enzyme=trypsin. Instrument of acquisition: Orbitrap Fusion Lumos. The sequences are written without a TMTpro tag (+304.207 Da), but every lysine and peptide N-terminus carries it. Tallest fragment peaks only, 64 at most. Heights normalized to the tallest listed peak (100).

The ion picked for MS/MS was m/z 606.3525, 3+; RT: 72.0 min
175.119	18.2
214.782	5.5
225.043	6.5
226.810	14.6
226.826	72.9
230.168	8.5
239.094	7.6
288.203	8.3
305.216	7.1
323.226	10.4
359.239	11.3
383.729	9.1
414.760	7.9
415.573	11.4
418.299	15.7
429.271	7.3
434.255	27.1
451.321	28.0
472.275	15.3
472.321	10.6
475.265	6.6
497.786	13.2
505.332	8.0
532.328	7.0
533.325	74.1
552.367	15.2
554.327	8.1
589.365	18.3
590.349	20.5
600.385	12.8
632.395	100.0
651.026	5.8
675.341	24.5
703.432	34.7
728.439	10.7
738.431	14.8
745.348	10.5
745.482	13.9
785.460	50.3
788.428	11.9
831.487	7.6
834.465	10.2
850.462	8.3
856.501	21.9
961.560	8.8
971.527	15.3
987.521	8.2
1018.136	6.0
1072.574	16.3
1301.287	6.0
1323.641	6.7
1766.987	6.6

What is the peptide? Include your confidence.
EVVLTDAGQQLALR [high]

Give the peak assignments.
632.40 is b(3); 533.33 is b(2); 785.46 is y(7); 434.26 is b(1); 856.50 is y(8); 175.12 is y(1); 1072.57 is y(10); 971.53 is y(9); 745.48 is b(4); 600.39 is y(5); 359.24 is y(3); 728.44 is y(6); 472.32 is y(4); 961.56 is b(6); 288.20 is y(2); 505.33 is a(2); 305.22 is tag ion
Another precursor seems to contribute: VANLEAQLAEAQTR (3+), giving 475.27 is y(4); 589.37 is b(3); 675.34 is y(6); 788.43 is y(7); 831.49 is b(5); 987.52 is y(9)